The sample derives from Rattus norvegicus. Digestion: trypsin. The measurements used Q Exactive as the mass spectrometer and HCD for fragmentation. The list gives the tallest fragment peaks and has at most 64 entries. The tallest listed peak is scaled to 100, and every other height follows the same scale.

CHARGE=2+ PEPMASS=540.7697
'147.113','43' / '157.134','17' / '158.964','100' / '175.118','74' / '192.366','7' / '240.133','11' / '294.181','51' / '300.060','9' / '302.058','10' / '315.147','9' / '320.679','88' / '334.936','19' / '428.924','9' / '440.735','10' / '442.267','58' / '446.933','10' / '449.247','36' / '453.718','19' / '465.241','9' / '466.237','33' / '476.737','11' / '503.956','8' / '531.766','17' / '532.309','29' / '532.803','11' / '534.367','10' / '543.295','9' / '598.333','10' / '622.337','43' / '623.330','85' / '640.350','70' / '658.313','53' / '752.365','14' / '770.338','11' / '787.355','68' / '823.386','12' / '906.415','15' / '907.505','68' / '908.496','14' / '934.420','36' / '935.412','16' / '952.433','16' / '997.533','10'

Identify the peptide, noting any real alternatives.
KEREDEFK
Estimated probability: 99%

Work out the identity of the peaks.
b6 at 787.355, b5 at 658.313, y2 at 294.181, y1 at 147.113, b7 at 934.420, p-18^2 at 531.766, y7 at 952.433, y7-17 at 935.412, y6 at 823.386, b2-18 at 240.133

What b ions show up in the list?
b5, b6 and b7.

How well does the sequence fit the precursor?
The theoretical value, m/z 540.7696, yields a relative error of +0.1 ppm.